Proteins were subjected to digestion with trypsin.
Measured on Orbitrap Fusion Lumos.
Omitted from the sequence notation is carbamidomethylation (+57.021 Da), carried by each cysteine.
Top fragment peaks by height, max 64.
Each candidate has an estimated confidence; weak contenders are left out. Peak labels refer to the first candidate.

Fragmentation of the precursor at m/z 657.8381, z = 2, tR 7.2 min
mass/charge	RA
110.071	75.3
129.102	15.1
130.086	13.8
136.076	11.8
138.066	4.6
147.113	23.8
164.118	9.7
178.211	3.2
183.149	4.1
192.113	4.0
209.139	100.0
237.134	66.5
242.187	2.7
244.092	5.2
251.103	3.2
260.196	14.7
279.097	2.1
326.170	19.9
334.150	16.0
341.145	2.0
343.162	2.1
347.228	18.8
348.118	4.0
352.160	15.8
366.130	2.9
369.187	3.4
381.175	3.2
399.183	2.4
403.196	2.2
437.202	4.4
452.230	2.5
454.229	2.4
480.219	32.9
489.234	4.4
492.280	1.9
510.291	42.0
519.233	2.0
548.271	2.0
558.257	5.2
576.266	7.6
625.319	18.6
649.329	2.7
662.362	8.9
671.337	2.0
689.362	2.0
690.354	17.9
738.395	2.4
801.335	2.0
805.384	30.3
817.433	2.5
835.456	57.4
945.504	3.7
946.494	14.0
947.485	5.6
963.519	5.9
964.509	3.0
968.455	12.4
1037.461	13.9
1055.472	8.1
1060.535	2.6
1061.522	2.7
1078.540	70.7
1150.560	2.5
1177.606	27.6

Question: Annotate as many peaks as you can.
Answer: y(1)+ (147.113) | y(2)+ (260.196) | y(3)+ (347.228) | y(4)+ (510.291) | y(5)+ (625.319) | y(6)+ (738.395) | y(7)+ (835.456) | y(8)+ (963.519) | y(9)+ (1078.540) | y(10)+ (1177.606) | b(2)+ (237.134) | b(3)+ (352.160) | b(4)+ (480.219) | b(6)+ (690.354) | b(7)+ (805.384) | b(7)++ (403.196) | b(9)+ (1055.472) | y(1)-H2O+ (129.102) | y(1)-NH3+ (130.086) | y(2)-H2O+ (242.187) | y(4)-H2O+ (492.280) | y(8)-H2O+ (945.504) | y(8)-NH3+ (946.494) | y(9)-H2O+ (1060.535) | y(9)-NH3+ (1061.522) | b(3)-H2O+ (334.150) | b(9)-H2O+ (1037.461) | b(9)-H2O++ (519.233) | b(10)-H2O+ (1150.560) | b(10)-NH3++ (576.266) | a(2)+ (209.139) | a(6)+ (662.362) | precursor-NH3++ (649.329) | internal DQ (244.092) | internal YS (251.103) | internal DY (279.097) | internal PID (326.170) | internal DQP (341.145) | internal VDQ (343.162) | internal DYS-H2O (348.118) | internal DYS (366.130) | internal DQPI (454.229) | internal PIDY (489.234) | imm H (110.071) | imm Y (136.076)

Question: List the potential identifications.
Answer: HVDQPIDYSLK
Reliability: confident, 99%
Close rivals: none

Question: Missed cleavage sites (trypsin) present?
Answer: None were missed.

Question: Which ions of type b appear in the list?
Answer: b2, b3, b4, b6, b7 and b9.

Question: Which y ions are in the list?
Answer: y1, y2, y3, y4, y5, y6, y7, y8, y9 and y10.

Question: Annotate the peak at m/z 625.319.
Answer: The peak at m/z 625.319 is y(5)+: the last 5 residues (DYSLK), charge 1+.